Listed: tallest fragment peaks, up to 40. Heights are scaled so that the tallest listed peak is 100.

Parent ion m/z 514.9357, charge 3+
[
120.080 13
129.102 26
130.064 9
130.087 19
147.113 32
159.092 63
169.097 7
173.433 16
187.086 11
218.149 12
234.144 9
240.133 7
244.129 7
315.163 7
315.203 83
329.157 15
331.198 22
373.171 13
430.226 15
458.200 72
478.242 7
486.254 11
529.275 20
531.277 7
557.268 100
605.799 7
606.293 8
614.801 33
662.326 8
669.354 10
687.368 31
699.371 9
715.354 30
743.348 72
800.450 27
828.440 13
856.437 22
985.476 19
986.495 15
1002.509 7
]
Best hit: RGDEVWIEKDPAK
Certainty: 99%
Molecular formula: C68H107N19O22
Intensity explained: 84%
Cleavages seen: 10 of 12
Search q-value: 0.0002
Organism: Mus musculus
Order not shown by the fragments: R1-D3
Labelled peaks: b5+ at 557.268, y3+ at 315.203, b6+ at 743.348, b4+ at 458.200, W immonium at 159.092, b10++ at 614.801, y1+ at 147.113, y6+ at 687.368, a6+ at 715.354, y7+ at 800.450, y1-H2O+ at 129.102, b7+ at 856.437, a5+ at 529.275, y1-NH3+ at 130.087, b8+ at 985.476, b3+ at 329.157, y4+ at 430.226, a7+ at 828.440, internal-EKD at 373.171, y2+ at 218.149, internal-IEKD at 486.254, y6-H2O+ at 669.354, b10-NH3++ at 606.293, b10-H2O++ at 605.799, internal-PA at 169.097, internal-KD at 244.129

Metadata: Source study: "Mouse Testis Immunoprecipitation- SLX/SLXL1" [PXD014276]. Source species: Mus musculus. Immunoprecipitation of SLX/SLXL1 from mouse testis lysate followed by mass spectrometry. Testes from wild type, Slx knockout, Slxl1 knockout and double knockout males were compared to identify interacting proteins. Recorded for this sample: material: testis lysate; treatment: SLX/SLXL1 antibody immunoprecipitation. Enzymatic digestion was performed using trypsin. The method of fragmentation was HCD.